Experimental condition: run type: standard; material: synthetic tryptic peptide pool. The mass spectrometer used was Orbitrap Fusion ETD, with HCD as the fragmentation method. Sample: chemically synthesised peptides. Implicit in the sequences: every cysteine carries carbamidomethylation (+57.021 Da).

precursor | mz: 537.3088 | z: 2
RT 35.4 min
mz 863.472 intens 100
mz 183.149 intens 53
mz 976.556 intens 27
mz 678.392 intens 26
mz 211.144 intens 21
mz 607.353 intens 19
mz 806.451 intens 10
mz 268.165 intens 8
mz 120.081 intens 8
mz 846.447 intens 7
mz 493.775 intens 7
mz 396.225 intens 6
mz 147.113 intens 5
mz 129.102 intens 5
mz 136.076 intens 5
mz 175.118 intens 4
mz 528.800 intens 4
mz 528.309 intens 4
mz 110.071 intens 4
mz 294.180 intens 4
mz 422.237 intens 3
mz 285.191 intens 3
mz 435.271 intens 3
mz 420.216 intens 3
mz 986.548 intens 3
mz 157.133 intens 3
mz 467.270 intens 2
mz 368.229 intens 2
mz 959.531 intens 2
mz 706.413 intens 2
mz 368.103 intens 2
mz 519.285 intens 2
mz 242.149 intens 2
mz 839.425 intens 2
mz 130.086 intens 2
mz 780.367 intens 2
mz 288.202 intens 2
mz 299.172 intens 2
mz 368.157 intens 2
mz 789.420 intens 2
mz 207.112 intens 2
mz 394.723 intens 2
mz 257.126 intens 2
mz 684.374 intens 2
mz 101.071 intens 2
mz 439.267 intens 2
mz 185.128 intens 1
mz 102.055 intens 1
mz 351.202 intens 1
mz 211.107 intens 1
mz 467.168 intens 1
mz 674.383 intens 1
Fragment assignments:
863.472 y8
183.149 a2
976.556 y9
678.392 y6
211.144 b2
607.353 y5
806.451 y7
268.165 b3
120.081 Imm-F
846.447 y8-NH3
396.225 b4
175.118 y1
528.800 precursor-NH3(2+)
435.271 y3
368.229 a4
959.531 y9-NH3
288.202 y2
299.172 internal-LGQ
789.420 y7-NH3
394.723 y7-H2O(2+)
257.126 internal-GQA
101.071 Imm-Q
Peptide call: PLGQAATFLR
Probability correct: 0.99
Modifications: none
Calculated monoisotopic mass: 1072.6029 Da
Precursor error: +0.1 ppm
Explained intensity: 80%
Neutral mass: 1072.603 Da
Stretches of unproven order: A6-T7